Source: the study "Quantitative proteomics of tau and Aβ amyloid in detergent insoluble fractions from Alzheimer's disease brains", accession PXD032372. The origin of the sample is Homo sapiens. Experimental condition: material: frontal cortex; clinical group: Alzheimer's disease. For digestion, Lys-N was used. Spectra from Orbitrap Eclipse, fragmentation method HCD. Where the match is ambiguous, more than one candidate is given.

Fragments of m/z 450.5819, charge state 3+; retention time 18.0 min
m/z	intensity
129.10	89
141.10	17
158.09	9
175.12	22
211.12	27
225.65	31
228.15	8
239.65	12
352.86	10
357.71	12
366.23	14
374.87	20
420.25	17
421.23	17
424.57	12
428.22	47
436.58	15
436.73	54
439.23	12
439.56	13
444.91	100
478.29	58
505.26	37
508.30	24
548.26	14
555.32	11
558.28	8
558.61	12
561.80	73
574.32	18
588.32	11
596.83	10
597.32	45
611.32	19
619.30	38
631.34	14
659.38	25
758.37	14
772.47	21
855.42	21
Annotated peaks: y1 +R at 175.12, y4 +VNC(cam) at 548.26, y5 +A at 619.30, y7++ +PR at 436.73, y8++ +H at 505.26, y9++ +L at 561.80, y9+++ at 374.87, b2 +AR at 228.15, b4 +LH at 478.29, b4++ at 239.65, b6++ +PR at 366.23, b9++ +AVN at 508.30, b10++ +C(cam) at 588.32, y1-NH3 at 158.09, y6-NH3 at 758.37, y7-NH3 at 855.42, y7-NH3++ at 428.22, y10-NH3++ at 631.34, b2-NH3 at 211.12, b6-NH3++ at 357.71, prec-NH3+++ at 444.91
Peptide matches:
* ARLHPRAVNC(cam)R, 99%
Modifications: carbamidomethylation on C10; Calculated mass: 1348.7259 Da; Precursor mass error: -1.5 ppm; Explained intensity: 61%; Backbone bonds with an ion: 7 of 10; From protein: Ubiquitin-ribosomal protein eL40 fusion protein (UBA52, P62987); Location: 101-111; Cleavage: one end was not made by the enzyme; Residues whose order the peaks leave open: A1-R2, P5-R6, V8-N9